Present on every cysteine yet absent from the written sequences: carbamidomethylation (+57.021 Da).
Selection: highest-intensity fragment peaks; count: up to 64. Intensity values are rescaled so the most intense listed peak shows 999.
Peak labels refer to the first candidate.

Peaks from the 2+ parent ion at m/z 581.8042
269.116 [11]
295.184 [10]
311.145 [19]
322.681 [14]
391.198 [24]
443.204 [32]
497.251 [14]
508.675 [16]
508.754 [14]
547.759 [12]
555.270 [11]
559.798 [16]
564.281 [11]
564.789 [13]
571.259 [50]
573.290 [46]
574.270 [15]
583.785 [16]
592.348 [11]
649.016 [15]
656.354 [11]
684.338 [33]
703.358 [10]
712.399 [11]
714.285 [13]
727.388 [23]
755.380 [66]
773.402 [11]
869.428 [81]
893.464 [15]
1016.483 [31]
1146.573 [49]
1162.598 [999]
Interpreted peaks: y5 = 592.348 | b4 = 443.204 | b5 +Q = 571.259 | b6 +L = 684.338 | b7 +A = 755.380 | b8 +N = 869.428 | b9 +F = 1016.483 | b9++ = 508.754 | y3-NH3 = 391.198 | b3-NH3 = 311.145 | a6 = 656.354 | a7 = 727.388 | p-NH3++ = 573.290 | p = 1162.598
Leading candidate: NRGDQLANFK
Estimated confidence: 99%
Modified residues: none | Elemental formula: C49H79N17O16 | Precursor mass error: +4.1 ppm | Share of listed intensity explained: 84% | Cleavages seen: 6 of 9 | Protein: GldJ (gldJ, Q8KRM8) | Residues: 310-319 | Observed mass: 1161.594 Da

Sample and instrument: Species: Flavobacterium johnsoniae. Enzyme: trypsin. These spectra were measured on timsTOF Pro.